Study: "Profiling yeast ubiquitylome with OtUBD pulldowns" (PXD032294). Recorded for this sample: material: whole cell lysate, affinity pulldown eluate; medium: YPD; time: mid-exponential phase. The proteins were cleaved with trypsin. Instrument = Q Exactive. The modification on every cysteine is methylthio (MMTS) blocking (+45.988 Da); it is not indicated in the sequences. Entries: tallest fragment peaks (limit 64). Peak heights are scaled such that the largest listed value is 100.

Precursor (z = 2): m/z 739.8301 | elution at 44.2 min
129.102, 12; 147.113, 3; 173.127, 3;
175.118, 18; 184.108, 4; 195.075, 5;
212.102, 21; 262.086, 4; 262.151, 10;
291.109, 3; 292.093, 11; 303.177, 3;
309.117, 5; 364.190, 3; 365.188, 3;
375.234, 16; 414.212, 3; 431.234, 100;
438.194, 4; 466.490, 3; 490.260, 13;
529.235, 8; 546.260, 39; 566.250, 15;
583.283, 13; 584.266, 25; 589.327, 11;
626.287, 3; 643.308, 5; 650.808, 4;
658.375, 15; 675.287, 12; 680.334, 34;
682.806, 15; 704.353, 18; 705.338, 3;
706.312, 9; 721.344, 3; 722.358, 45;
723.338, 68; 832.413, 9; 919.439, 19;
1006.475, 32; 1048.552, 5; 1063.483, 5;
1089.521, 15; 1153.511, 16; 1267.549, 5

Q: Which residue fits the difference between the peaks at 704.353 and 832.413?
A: The distance between the peaks is 128.060, which fits the residue mass of glutamine (Q), 128.059.

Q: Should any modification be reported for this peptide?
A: Yes, this peptide carries oxidation on M4.

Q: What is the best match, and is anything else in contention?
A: NPNM(+15.99)SSQDVDLSR (confidence 0.99)

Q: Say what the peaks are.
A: y1 175.118, y2 262.151, y3 375.234, y4 490.260, y5 589.327, y6 704.353, y7 832.413, y8 919.439, y9 1006.475, y10 1153.511, y11 1267.549, y12++ 682.806, b2 212.102, y12-CH4SO++ 650.808, b2-NH3 195.075, b3-NH3 309.117, a2 184.108

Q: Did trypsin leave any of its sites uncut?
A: None were missed.